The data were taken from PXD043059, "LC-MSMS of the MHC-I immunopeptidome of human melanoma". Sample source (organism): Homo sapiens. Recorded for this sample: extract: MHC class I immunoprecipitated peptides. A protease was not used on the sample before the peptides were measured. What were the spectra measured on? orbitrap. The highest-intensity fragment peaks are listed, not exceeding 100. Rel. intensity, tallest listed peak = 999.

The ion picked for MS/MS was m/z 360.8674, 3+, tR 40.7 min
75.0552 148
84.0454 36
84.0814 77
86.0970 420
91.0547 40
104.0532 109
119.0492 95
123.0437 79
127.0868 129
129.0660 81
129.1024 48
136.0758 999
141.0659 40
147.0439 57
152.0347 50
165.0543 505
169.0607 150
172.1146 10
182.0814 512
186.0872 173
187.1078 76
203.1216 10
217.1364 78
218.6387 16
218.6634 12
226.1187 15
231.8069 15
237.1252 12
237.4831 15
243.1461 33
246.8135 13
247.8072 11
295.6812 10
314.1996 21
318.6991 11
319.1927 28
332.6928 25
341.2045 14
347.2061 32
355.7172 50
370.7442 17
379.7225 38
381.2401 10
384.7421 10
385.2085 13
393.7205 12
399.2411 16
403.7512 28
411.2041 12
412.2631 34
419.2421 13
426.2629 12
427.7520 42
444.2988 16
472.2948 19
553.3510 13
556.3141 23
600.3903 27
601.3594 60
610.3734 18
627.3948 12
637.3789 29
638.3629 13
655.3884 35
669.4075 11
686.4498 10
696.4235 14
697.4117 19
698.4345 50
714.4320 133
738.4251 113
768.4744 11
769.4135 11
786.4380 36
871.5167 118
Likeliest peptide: GQNKKVMIY
Match probability: 0.99
Close rivals: none close
Mods: none
Formula: C48H81N13O13S
Explained intensity: 52%
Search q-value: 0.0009
Measured neutral mass: 1079.580 Da
Residues whose order the peaks leave open: G1-Q2, N3-K5
Ion assignments:
84.0454,Imm-Q-NH3
84.0814,Imm-K-NH3
86.0970,Imm-L/I
104.0532,Imm-M
136.0758,Imm-Y
169.0607,b2-NH3
182.0814,y1
186.0872,b2
243.1461,int NK
319.1927,b6-H2O^2
385.2085,b7-NH3^2
393.7205,b7^2
411.2041,b4-NH3
472.2948,int KVMI
556.3141,b5
627.3948,a6
637.3789,b6-H2O
638.3629,b6-NH3
655.3884,b6
769.4135,b7-NH3
786.4380,b7